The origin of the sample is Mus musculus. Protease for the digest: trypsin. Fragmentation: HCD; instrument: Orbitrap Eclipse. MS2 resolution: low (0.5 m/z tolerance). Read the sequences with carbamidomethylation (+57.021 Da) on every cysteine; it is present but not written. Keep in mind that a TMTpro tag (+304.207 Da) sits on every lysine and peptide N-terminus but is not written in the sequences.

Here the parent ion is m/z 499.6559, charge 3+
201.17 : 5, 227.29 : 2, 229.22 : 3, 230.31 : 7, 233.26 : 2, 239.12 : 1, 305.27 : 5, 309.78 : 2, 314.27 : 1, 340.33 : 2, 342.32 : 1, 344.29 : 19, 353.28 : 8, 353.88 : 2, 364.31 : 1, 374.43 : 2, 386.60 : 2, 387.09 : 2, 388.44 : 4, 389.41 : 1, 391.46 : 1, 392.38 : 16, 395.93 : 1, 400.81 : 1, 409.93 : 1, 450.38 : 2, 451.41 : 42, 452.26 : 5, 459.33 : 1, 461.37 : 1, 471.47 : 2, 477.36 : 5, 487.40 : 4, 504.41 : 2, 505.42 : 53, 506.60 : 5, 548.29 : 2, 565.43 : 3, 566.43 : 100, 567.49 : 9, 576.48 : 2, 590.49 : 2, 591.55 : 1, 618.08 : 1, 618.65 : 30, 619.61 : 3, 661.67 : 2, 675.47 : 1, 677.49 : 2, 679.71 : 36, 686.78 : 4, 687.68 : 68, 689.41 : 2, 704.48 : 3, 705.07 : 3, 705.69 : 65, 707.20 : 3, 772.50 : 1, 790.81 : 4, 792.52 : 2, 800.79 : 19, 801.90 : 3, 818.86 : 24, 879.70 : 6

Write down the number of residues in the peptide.
Number of residues: 8.

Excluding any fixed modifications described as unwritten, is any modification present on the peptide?
The answer is no.

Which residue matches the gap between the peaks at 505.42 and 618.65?
The two peaks differ by 113.23; this matches leucine or isoleucine (L/I), residue mass 113.08.

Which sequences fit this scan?
SIISLLDK - 90% or SLLSILDK - 10%

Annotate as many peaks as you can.
451.41 (y1); 566.43 (y2); 679.71 (y3); 792.52 (y4); 879.70 (y5); 392.38 (b1); 505.42 (b2); 618.65 (b3); 705.69 (b4); 818.86 (b5); 487.40 (b2-H2O); 344.29 (b4-H2O++); 800.79 (b5-H2O); 452.26 (y1 isotope); 506.60 (b2 isotope); 567.49 (y2 isotope); 619.61 (b3 isotope); 801.90 (b5-H2O isotope)

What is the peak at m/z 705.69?
The m/z 705.69 peak is b4, meaning the first 4 residues (SIIS), charge 1+.

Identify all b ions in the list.
b1, b2, b3, b4 and b5.

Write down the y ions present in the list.
y1, y2, y3, y4 and y5.